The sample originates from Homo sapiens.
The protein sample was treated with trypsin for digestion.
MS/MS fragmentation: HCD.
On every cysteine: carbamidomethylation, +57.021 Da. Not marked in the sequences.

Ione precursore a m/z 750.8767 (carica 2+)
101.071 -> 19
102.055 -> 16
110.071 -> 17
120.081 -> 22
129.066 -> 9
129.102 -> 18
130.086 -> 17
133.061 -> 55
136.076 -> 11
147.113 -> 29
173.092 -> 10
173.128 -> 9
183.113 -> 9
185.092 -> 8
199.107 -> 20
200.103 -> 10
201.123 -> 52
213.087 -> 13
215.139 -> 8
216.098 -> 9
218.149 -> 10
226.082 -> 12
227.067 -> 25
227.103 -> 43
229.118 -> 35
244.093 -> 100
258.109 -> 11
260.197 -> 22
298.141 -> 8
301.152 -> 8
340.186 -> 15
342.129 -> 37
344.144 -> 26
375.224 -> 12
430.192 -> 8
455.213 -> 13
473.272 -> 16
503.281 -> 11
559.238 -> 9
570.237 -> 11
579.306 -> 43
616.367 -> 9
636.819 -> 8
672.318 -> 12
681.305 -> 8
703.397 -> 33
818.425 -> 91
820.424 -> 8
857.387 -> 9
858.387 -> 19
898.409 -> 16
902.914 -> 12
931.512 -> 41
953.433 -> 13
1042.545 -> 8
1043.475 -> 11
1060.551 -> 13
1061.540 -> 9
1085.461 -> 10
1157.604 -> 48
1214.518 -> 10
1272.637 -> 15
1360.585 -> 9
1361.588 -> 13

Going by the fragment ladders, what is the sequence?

In neutral form, the 2+ precursor at m/z 750.8767 has a mass of 1499.739 Da.

y series, reading in from the C-terminus, initial value water plus a proton (19.018):
y1 147.113: +128.095 = K
y2 260.197: +113.084 = L/I
y3 375.224: +115.027 = D
y4 503.281: +128.057 = Q
y5 616.367: +113.086 = L/I
y6 703.397: +87.030 = S
y7 818.425: +115.028 = tentatively D
y8 931.512: +113.087 = L/I
y9 1060.551: +129.039 = E
y10 1157.604: +97.053 = P
y11 1272.637: +115.033 = D
Spacing between the final y ion and MH+: 228.11 = a gap that may be D + L/I, or E + V, or M + P (this step gives no order)

From a start of one proton (1.007), the b ions read from the N-terminal end:
b2 229.118: +228.111 = a gap that may be D + L/I, or E + V, or M + P (this step gives no order)
b3 344.144: +115.026 = D
b5 570.237: +226.093 = a gap that may be E + P (this step gives no order)

These singly charged ions give only part of the sequence: <gap 228.111>DPEL<gap 115.028>SLQDLK. Each L may be isoleucine.

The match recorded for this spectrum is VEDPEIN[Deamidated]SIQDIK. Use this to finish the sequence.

Gap 228.111 -> VE (228.111)
Gap 115.028 -> N[Deamidated] (115.027)
Whole peptide: calculated 1499.736 Da, measured 1499.739.

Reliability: 99%
Explained peaks:
imm. Q: 101.071
imm. E: 102.055
y1-H2O: 129.102
y1-NH3: 130.086
y1: 147.113
internal DP-CO: 185.092
internal PE-CO: 199.107
a2: 201.123
internal DP: 213.087
internal QD-CO: 216.098
internal PE: 227.103
b2: 229.118
internal QD: 244.093
y2: 260.197
internal PEI: 340.186
internal EDP: 342.129
b3: 344.144
y3: 375.224
internal DPEI: 455.213
y4: 503.281
b5: 570.237
y10 2+: 579.306
y5: 616.367
y11 2+: 636.819
y6: 703.397
y7: 818.425
y8: 931.512
y9-H2O: 1042.545
y9: 1060.551
y10: 1157.604
y11: 1272.637